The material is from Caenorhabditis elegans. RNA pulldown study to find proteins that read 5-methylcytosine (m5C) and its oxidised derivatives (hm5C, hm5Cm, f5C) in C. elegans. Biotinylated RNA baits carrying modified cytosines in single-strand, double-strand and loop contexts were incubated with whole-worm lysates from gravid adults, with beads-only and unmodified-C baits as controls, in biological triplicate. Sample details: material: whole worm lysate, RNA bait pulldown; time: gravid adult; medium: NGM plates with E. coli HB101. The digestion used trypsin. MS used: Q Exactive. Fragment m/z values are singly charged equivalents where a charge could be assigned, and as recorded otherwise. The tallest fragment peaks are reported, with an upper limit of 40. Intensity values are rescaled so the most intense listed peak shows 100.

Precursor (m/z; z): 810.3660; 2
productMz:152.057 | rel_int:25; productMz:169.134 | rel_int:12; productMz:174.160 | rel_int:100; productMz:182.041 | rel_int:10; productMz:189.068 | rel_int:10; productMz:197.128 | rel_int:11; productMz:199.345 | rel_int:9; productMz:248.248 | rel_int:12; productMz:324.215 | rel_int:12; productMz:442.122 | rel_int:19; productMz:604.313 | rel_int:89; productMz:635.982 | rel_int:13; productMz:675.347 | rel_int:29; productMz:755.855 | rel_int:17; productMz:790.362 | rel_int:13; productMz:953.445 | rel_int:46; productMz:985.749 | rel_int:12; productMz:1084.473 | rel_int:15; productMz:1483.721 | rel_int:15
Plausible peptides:
  MGLSFMYDAPAGMTK [fairly confident]
Calculated monoisotopic mass: 1618.7194 Da
Precursor error: -1.2 ppm
Matched intensity: 43%
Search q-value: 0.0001
Marked peaks: 604.313 y6 | 953.445 y9 | 675.347 y7 | 1084.473 y10 | 790.362 y8 | 189.068 b2